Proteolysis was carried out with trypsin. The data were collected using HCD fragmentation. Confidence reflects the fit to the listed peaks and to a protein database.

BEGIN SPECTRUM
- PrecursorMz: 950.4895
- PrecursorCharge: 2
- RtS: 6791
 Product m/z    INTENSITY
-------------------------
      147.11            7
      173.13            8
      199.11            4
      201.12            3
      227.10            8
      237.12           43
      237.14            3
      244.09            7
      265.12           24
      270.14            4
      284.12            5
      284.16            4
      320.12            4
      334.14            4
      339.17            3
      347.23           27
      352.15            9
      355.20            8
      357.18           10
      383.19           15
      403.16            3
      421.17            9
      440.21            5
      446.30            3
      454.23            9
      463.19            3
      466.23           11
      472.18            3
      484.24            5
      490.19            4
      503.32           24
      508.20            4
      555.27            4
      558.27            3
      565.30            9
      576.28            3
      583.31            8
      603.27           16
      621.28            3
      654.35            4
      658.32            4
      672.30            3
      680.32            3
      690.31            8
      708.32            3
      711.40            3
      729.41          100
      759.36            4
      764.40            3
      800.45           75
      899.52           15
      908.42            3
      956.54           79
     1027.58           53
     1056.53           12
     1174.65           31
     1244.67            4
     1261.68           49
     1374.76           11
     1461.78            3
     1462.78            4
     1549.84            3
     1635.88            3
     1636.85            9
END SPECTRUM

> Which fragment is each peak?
{"y1+": 147.11, "y3+": 347.23, "y4+": 446.30, "y5+": 503.32, "y7+": 729.41, "y8+": 800.45, "y9+": 899.52, "y10+": 956.54, "y11+": 1027.58, "y12+": 1174.65, "y13+": 1261.68, "y14+": 1374.76, "y15+": 1461.78, "b2+": 265.12, "b3+": 352.15, "y7-H2O+": 711.40, "b3-H2O+": 334.14, "b4-H2O+": 421.17, "b5-H2O+": 508.20, "b6-H2O+": 621.28, "b7-H2O+": 708.32, "a2+": 237.12, "internal-SL-CO": 173.13, "internal-PE-CO": 199.11, "internal-SL": 201.12, "internal-PE": 227.10, "internal-PEG": 284.12, "internal-PEGV": 383.19, "internal-PEGVT": 484.24, "internal-PEGVTV": 583.31, "y15+ isotope": 1462.78}

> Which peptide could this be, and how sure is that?
TYSSSLSFAGVAPEGVTVK, 0.99